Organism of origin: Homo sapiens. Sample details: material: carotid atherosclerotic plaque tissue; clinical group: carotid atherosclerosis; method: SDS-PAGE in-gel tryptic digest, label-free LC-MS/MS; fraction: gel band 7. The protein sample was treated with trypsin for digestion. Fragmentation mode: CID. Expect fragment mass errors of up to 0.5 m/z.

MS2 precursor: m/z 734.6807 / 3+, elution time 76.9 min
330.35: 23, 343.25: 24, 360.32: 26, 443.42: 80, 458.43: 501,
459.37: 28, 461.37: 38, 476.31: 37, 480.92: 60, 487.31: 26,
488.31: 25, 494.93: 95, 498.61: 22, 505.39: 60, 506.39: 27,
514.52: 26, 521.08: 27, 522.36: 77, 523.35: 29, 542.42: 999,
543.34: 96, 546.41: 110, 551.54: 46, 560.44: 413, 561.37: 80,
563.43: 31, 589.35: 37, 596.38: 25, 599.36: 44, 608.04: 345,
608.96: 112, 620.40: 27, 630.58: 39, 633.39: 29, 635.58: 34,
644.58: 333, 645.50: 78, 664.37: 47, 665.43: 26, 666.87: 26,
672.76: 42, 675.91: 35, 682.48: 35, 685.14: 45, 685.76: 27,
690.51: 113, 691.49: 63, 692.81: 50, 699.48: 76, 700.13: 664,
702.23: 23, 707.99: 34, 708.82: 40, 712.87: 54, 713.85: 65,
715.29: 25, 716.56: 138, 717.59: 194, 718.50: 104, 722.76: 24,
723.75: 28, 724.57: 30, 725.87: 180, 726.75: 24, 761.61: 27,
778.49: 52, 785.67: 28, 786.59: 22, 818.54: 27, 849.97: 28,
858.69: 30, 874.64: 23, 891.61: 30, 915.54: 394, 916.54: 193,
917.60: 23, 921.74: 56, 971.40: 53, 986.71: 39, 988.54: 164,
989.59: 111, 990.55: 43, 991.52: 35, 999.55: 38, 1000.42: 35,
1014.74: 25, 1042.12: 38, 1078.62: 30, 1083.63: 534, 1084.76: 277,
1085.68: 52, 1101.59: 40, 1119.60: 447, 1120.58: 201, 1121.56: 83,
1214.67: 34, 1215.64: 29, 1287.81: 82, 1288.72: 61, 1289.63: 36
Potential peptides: {"C[Propionamide]SVC[Carbamidomethyl]KEPIMPAPGQEETVR": 0.70}
Observed mass: 2201.020 Da
Fragment annotation: 343.25 b3-H2O | 458.43 y8^2+ | 487.31 y4-NH3 | 494.93 b8^2+ | 542.42 y10^2+ | 560.44 b9^2+ | 608.04 y11^2+ | 633.39 y5 | 644.58 b11^2+ | 664.37 y12^2+ | 778.49 b6 | 818.54 y7 | 849.97 b15^2+ | 915.54 y8 | 916.54 y8 M+1 | 988.54 b8 | 989.59 b8 M+1 | 1083.63 y10 | 1084.76 y10 M+1 | 1101.59 b9-H2O | 1119.60 b9 | 1120.58 b9 M+1 | 1214.67 y11 | 1215.64 y11 M+1 | 1287.81 b11 | 1288.72 b11 M+1